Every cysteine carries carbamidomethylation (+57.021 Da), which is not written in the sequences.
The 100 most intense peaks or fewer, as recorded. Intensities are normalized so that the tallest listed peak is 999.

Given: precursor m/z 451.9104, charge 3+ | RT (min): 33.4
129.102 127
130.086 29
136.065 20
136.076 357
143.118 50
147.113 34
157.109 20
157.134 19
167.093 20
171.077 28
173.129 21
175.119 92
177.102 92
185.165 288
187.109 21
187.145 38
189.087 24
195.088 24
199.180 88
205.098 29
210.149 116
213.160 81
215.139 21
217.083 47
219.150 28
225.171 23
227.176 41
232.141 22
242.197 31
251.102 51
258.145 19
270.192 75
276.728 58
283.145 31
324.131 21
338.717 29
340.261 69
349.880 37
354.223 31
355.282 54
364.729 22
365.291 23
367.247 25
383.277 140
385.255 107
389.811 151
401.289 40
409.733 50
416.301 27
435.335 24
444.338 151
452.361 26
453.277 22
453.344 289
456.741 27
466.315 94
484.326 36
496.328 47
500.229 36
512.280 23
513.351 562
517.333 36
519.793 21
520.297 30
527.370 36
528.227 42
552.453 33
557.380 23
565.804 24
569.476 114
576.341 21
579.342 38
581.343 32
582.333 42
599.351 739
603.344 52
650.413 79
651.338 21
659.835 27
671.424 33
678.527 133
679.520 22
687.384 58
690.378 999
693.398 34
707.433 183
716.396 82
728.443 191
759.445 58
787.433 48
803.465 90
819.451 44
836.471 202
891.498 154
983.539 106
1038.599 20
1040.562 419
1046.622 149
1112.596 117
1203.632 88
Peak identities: 175.119 = y1 +R; 416.301 = y3 +IK; 513.351 = y4 +P; 671.424 = y6 +GT; 728.443 = y7 +G; 364.729 = y7++; 891.498 = y8 +Y; 519.793 = y9++ +F; 217.083 = b2 +TD; 157.109 = y1-H2O; 496.328 = y4-NH3; 189.087 = a2; 136.076 = immonium Y
Assignment: TDVFYGGTPIKR (confident, 99%)
Mods: none | Chemical formula: C62H96N16O18 | Monoisotopic mass: 1352.7089 Da | Intensity explained: 18% | Protein match: ATP-dependent RNA helicase SUB2 (SUB2, A0A1D8PKZ3) | Protein positions: 149-160 | Protein's organism: Candida albicans | Observed mass: 1352.709 Da | Order not fixed by the main ion series: T1-D2, G7-T8, I10-K11
Probable second peptide in the scan: RILTDYGFEGHPLRK [z=4] - 147.113 = y1; 270.192 = b2; 383.277 = b3; 484.326 = b4; 599.351 = b5; 650.413 = y5; 707.433 = y6; 836.471 = y7; 983.539 = y8; 1040.562 = y9; 1203.632 = y10

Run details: Organism(s): Candida albicans. Experimental condition: strain: T0; genotype: wild type; material: cells; medium: YPD; time: exponential phase (OD 1.0-1.5). The protease used was trypsin. MS instrument: Q Exactive.